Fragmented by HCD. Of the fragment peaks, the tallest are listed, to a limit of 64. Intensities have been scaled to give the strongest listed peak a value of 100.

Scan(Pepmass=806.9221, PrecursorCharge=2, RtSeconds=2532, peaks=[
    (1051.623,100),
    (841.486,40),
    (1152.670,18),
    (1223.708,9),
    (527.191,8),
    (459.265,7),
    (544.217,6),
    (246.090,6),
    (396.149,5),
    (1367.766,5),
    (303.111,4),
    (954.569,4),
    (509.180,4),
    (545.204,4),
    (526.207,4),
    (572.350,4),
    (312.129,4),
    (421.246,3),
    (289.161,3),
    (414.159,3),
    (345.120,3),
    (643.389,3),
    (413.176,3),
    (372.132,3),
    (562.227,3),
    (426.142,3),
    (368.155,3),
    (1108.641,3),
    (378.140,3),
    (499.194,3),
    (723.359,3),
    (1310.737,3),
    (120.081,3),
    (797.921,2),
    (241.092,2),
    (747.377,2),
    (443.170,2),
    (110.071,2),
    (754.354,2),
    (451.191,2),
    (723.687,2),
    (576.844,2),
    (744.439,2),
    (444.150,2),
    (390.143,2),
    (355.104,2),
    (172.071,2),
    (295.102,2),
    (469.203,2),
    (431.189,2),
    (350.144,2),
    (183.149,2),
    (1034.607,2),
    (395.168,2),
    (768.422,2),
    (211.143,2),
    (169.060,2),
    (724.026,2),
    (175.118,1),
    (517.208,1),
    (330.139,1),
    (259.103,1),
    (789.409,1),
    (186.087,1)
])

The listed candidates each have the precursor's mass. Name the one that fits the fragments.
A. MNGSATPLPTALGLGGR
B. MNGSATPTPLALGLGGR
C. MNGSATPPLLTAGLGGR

The answer is A.

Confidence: high, 99%
Fragment matches:
172.071,NG internal
175.118,y1
183.149,PL-CO internal
211.143,PL internal
241.092,NGS-H2O internal
246.090,b2
259.103,NGS internal
289.161,y3
303.111,b3
330.139,NGSA internal
372.132,b4-H2O
390.143,b4
421.246,y9++
443.170,b5-H2O
444.150,b5-NH3
459.265,y5
544.217,b6-H2O
545.204,b6-NH3
562.227,b6
572.350,y6
576.844,y12++
643.389,y7
744.439,y8
754.354,b8-H2O
797.921,parent-H2O++
841.486,y9
954.569,y10
1051.623,y11
1152.670,y12
1223.708,y13
1310.737,y14
1367.766,y15